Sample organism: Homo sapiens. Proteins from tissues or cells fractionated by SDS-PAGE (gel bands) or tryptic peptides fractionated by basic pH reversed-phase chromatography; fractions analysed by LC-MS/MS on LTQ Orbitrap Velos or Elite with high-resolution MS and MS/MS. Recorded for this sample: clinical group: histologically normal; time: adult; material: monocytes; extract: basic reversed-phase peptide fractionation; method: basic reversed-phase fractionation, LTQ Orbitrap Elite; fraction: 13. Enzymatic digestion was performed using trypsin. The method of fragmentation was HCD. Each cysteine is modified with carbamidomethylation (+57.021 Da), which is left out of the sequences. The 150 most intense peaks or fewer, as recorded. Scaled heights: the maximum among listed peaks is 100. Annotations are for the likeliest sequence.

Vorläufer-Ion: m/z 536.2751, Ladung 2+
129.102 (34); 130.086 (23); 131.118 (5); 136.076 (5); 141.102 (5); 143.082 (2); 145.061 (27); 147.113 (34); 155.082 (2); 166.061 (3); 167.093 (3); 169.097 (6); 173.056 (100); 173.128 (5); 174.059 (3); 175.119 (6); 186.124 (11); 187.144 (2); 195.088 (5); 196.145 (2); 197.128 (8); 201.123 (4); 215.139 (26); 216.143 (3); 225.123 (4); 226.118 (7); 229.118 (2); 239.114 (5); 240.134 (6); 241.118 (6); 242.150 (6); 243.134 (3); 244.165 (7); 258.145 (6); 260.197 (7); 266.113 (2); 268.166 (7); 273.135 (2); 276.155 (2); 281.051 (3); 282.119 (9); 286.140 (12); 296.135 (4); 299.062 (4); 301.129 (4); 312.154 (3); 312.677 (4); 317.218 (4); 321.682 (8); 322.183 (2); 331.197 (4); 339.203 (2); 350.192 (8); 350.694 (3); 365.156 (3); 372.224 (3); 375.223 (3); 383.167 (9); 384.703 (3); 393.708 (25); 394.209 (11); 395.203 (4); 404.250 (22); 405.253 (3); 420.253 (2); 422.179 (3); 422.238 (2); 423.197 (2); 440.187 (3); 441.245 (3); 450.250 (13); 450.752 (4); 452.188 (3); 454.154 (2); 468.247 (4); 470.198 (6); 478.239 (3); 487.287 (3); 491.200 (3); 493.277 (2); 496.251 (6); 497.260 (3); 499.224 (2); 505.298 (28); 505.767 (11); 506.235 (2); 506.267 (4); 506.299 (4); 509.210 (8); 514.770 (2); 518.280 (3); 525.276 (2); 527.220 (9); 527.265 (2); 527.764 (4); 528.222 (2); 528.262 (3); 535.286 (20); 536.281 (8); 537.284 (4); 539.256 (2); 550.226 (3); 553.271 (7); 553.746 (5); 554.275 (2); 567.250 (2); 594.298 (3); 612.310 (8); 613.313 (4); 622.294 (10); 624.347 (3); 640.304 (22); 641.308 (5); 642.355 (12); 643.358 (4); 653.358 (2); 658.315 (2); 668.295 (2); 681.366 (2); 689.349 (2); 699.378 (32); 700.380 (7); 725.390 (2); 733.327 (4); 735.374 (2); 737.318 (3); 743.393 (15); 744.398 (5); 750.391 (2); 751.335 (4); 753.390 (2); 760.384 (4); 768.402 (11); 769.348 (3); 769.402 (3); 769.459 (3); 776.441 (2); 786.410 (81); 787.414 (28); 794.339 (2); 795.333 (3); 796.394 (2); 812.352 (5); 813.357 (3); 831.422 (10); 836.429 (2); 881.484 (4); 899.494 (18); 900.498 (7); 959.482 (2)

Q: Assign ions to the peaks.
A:
* 129.102 = y1-H2O
* 130.086 = y1-NH3
* 145.061 = a1
* 147.113 = y1
* 167.093 = internal GH-CO
* 173.056 = b1
* 173.128 = internal IS-CO
* 174.059 = b1 M+1
* 195.088 = internal GH
* 201.123 = internal IS
* 239.114 = internal HT
* 258.145 = a2
* 260.197 = y2
* 282.119 = internal SGH
* 286.140 = b2
* 296.135 = internal GHT
* 312.677 = y6-H2O 2+
* 317.218 = y3
* 321.682 = y6 2+
* 322.183 = y6 2+ M+1
* 350.192 = y7 2+
* 350.694 = y7 2+ M+1
* 383.167 = internal SGHT
* 384.703 = y8-H2O 2+
* 393.708 = y8 2+
* 394.209 = y8 2+ M+1
* 395.203 = internal ISGH
* 404.250 = y4
* 405.253 = y4 M+1
* 441.245 = y9-H2O 2+
* 450.250 = y9 2+
* 450.752 = y9 2+ M+1
* 487.287 = y5-H2O
* 505.298 = y5
* 527.265 = prec-H2O 2+
* 527.764 = prec-NH3 2+
* 528.262 = prec-NH3 2+ M+1
* 539.256 = a5
* 567.250 = b5
* 624.347 = y6-H2O
* 640.304 = a6
* 641.308 = a6 M+1
* 642.355 = y6
* 643.358 = y6 M+1
* 668.295 = b6
* 681.366 = y7-H2O
* 699.378 = y7
* 700.380 = y7 M+1
* 737.318 = b7-H2O
* 768.402 = y8-H2O
* 769.402 = y8-H2O M+1
* 786.410 = y8
* 787.414 = y8 M+1
* 794.339 = b8-H2O
* 812.352 = b8
* 813.357 = b8 M+1
* 881.484 = y9-H2O
* 899.494 = y9
* 900.498 = y9 M+1

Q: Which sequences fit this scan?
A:
1. (+43.01)-EISGHTSGIK (99%)

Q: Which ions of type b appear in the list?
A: b1, b2, b5, b6 and b8.

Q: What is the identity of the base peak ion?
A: You are looking at b1 at m/z 173.056, which corresponds to the first residue (E), charge 1+.

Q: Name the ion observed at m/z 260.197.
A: m/z 260.197 corresponds to y2, i.e. the last 2 residues (IK), charge 1+.

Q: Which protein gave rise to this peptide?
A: Serine-threonine kinase receptor-associated protein (STRAP, Q9Y3F4), residues 138 to 147.